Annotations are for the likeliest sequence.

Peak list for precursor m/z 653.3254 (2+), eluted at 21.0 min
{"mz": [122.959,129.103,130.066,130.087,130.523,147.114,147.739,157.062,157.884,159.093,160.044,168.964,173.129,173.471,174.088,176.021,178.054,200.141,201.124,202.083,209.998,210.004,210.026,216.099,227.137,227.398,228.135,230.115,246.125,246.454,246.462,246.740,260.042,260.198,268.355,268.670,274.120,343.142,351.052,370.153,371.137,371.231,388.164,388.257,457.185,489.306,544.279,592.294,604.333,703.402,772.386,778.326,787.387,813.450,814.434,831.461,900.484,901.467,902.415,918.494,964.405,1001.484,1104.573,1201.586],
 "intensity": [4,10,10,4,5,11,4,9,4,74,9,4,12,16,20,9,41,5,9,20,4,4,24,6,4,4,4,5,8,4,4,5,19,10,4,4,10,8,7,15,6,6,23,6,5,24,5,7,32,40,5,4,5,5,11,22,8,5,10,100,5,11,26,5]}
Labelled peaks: 147.11 -> y1 +K, 260.20 -> y2 +L, 388.26 -> y3 +Q, 489.31 -> y4 +T, 604.33 -> y5 +D, 703.40 -> y6 +V, 831.46 -> y7 +Q, 918.49 -> y8 +S, 1104.57 -> y9 +W, 202.08 -> b2 +NS, 388.16 -> b3 +W, 129.10 -> y1-H2O, 130.09 -> y1-NH3, 371.23 -> y3-NH3, 813.45 -> y7-H2O, 814.43 -> y7-NH3, 900.48 -> y8-H2O, 901.47 -> y8-NH3, 544.28 -> y9-NH3 2+, 370.15 -> b3-H2O, 371.14 -> b3-NH3, 457.19 -> b4-H2O, 174.09 -> a2, 200.14 -> internal-QV-CO, 216.10 -> internal-SQ, 228.14 -> internal-QV, 230.12 -> internal-TQ, 246.13 -> internal-SW-CO, 274.12 -> internal-SW, 159.09 -> Imm-W
Assignment: NSWSQVDTQLK
Certainty: near certain, 99%
Modified residues: none
Elemental formula: C56H88N16O20
Theoretical neutral mass: 1304.6361 Da
Intensity explained: 65%
Bonds covered: 9 of 10
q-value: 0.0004
Protein: LemA family protein (KsCSTR_42050, Q1PXH0)
Location: 38-48
Precursor neutral mass: 1304.636 Da
Order not fixed by the main ion series: N1-S2

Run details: Sampled organism(s): Candidatus Kuenenia stuttgartensis. Recorded for this sample: run type: fraction series; strain: CSTR1; material: cell extract; extract: size exclusion fraction F4 (0.5 mL); fraction: F4. The sample was digested using trypsin. Spectra from Orbitrap Fusion, fragmentation method HCD.